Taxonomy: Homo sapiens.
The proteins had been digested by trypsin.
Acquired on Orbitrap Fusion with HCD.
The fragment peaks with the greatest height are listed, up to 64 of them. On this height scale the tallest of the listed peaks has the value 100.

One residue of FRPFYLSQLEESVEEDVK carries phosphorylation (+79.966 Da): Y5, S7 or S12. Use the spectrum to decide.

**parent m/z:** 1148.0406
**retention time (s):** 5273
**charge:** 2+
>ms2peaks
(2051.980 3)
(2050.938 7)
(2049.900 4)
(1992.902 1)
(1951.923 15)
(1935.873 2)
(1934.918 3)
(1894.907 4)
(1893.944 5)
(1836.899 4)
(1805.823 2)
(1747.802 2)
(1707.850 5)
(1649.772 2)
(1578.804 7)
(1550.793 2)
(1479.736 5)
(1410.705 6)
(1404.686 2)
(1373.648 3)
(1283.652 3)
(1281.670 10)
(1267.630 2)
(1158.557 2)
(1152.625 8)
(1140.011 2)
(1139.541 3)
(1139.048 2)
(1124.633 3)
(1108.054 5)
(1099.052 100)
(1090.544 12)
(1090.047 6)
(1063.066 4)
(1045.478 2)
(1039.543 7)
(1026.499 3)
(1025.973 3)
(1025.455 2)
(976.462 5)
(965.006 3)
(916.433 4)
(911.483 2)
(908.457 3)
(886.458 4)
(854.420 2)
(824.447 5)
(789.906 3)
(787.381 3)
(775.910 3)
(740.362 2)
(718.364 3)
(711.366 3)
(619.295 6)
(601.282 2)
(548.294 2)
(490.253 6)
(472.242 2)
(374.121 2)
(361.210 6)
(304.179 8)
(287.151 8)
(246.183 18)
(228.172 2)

ion(s): b8 at 1039.543, b9 at 1152.625 and b10 at 1281.670 | fits: S12 | does not fit: S7. Putting the modification on S12 matches b8 at 1039.543, b9 at 1152.625 and b10 at 1281.670; putting it on Y5 does not. Site: S12. Peptide: FRPFYLSQLEES(+79.97)VEEDVK.

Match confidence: 0.99
Labelled peaks: 1099.05 -> p-H3PO4^2; 246.18 -> y2; 1951.92 -> b16-H3PO4; 1281.67 -> b10; 304.18 -> b2; 1152.63 -> b9; 287.15 -> b2-NH3; 1578.80 -> b13-H3PO4; 1039.54 -> b8; 1410.71 -> b11; 490.25 -> y4; 619.30 -> y5; 361.21 -> y3; 824.45 -> b6; 1707.85 -> b14-H3PO4; 1479.74 -> b12-H3PO4; 976.46 -> b16-H3PO4^2; 1836.90 -> b15-H3PO4; 2049.90 -> b16; 916.43 -> y8-H3PO4; 718.36 -> y6; 787.38 -> y7-H3PO4; 711.37 -> b5; 1373.65 -> y12-H3PO4; 1124.63 -> a9; 789.91 -> b13-H3PO4^2; 911.48 -> b7; 1045.48 -> y9-H3PO4; 1158.56 -> y10-H3PO4; 854.42 -> b14-H3PO4^2; 1805.82 -> b14; 472.24 -> y4-H2O; 1025.46 -> b16^2; 228.17 -> y2-H2O; 601.28 -> y5-H2O; 740.36 -> b12-H3PO4^2; 548.29 -> b4; 374.12 -> int. EED